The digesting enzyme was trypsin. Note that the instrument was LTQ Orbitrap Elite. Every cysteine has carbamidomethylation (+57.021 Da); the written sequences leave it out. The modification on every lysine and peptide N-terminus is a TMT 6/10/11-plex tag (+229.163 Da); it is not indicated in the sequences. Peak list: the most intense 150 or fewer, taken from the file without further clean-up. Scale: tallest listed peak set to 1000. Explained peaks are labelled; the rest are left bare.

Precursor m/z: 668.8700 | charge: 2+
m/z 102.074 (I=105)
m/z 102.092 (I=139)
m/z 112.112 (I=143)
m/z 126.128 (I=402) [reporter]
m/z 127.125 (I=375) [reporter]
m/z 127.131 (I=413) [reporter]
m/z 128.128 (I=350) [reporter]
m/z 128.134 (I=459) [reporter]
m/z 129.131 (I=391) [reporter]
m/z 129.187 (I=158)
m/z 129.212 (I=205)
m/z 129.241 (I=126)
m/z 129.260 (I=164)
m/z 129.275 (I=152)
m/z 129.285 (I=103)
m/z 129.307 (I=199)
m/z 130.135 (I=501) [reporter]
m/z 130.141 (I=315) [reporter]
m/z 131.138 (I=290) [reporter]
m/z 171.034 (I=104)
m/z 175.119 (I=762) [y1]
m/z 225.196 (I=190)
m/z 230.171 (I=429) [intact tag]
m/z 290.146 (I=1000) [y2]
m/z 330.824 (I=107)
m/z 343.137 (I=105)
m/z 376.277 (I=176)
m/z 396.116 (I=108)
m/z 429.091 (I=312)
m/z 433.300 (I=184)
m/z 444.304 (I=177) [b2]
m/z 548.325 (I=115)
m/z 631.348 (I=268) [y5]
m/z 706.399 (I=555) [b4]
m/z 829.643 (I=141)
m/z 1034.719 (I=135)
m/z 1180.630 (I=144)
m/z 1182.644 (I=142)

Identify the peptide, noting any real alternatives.
TLFDILDDR
Probability: 98%
Competing matches: none found

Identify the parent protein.
RCG45912, isoform CRA_b (Sapcd2, F7EPX4), residues 34 to 42 (other genes whose proteins hold it: 1).